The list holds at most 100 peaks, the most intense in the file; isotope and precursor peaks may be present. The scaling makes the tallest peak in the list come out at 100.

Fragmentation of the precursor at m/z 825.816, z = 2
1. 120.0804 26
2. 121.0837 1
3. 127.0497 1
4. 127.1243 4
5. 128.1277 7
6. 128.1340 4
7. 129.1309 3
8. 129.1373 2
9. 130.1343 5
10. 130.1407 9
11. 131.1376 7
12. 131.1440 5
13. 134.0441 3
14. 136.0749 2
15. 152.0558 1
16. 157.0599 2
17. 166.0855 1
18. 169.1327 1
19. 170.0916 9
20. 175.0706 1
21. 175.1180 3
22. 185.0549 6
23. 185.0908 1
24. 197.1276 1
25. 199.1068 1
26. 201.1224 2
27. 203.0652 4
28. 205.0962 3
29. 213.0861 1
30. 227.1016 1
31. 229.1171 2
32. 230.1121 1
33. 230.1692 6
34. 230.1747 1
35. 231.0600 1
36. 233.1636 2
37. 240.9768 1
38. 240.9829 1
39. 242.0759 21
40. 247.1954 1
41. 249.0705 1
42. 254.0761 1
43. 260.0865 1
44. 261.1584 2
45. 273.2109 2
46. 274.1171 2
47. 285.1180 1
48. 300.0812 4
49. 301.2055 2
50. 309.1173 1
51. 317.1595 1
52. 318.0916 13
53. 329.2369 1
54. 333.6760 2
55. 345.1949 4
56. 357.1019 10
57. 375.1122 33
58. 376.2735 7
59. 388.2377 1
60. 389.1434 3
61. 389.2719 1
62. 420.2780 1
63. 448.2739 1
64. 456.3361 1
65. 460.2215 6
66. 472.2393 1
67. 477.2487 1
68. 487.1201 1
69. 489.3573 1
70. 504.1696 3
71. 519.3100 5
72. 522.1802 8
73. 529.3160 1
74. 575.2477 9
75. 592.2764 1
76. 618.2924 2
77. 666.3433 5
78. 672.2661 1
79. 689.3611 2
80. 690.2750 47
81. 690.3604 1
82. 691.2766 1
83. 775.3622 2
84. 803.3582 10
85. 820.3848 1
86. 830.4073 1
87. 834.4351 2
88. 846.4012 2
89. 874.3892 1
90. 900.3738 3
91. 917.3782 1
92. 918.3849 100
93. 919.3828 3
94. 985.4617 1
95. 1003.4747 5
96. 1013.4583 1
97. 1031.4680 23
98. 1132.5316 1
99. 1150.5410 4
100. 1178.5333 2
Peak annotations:
134.04	y1 +D
249.07	y2 +D
345.19	b1 +(+229.16)-D
460.22	b2 +D
575.25	b3 +D
690.28	b4 +D
803.36	b5 +I
918.38	b6 +D
1031.47	b7 +L
1178.53	b8 +F
231.06	y2-H2O
318.09	y3-H3PO4
375.11	y4-H3PO4
522.18	y5-H3PO4
672.27	b4-H2O
900.37	b6-H2O
1013.46	b7-H2O
775.36	a5
1003.47	a7
1150.54	a8
201.12	int DI-CO
205.10	int FG
229.12	int DI
233.16	int LF-CO
261.16	int LF
487.12	int FGS(+79.97)D
120.08	imm F
230.17	whole tag
127.12	tag reporter
128.13	tag reporter
128.13	tag reporter
129.13	tag reporter
129.14	tag reporter
130.13	tag reporter
130.14	tag reporter
131.14	tag reporter
131.14	tag reporter
121.08	imm F isotope
691.28	b4 isotope
919.38	b6 isotope
ID: (+229.16)-DDDDIDLFGS(+79.97)DD
How sure: high, 99%
Modifications: a TMT 6/10/11-plex tag on the N-terminus and phosphorylation on S10
Elemental formula: C62[13C]4H97N13[15N]O33P
Matched intensity: 72%
Backbone bonds with an ion: 10 of 11
Precursor neutral mass: 1649.617 Da
Stretches of unproven order: G9-S10

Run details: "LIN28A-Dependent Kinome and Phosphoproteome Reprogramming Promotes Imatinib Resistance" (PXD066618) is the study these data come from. The sample derives from Homo sapiens. Proteins were subjected to digestion with trypsin. For these measurements the instrument was Q Exactive Plus and fragmentation was done by HCD.